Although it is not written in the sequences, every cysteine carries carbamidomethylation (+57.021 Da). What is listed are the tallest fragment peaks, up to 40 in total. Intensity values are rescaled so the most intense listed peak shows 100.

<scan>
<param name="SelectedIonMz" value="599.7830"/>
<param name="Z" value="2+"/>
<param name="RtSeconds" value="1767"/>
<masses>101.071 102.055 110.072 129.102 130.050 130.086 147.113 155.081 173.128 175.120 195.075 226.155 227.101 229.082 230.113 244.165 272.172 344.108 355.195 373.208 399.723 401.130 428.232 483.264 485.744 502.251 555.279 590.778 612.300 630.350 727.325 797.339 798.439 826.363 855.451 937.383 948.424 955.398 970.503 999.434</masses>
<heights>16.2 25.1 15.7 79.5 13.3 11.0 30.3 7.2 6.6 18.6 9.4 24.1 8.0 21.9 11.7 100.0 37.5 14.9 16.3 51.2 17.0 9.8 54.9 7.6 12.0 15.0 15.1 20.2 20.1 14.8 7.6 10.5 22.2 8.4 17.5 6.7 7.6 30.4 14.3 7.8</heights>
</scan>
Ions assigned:
| m/z | ion |
|---|---|
| 102.055 | E immonium |
| 129.102 | y1-H2O |
| 130.086 | y1-NH3 |
| 147.113 | y1 |
| 155.081 | internal GP |
| 226.155 | y2-H2O |
| 227.101 | internal EP |
| 229.082 | b2 |
| 244.165 | y2 |
| 344.108 | b3 |
| 355.195 | y3-H2O |
| 373.208 | y3 |
| 399.723 | y7^2 |
| 401.130 | b4 |
| 428.232 | y8^2 |
| 485.744 | y9^2 |
| 502.251 | y4 |
| 555.279 | internal PAKEE |
| 590.778 | parent-H2O^2 |
| 630.350 | y5 |
| 798.439 | y7 |
| 826.363 | b8 |
| 855.451 | y8 |
| 937.383 | b9-H2O |
| 955.398 | b9 |
Candidates:
- [+27.9949]-AEDGPAKEEPK, probability 0.90
Mods: formylation on the N-terminus
Calculated monoisotopic mass: 1197.5513 Da
Matched intensity: 76%
Bonds covered: 8 of 10
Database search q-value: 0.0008
Precursor neutral mass: 1197.551 Da
Residues whose order the peaks leave open: A1-E2, P5-A6

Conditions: This one is from Mus musculus. Sample details: genotype: wild type; material: forebrain; extract: integral membrane fraction (carbonate-extracted); time: adult. The digest was prepared with trypsin.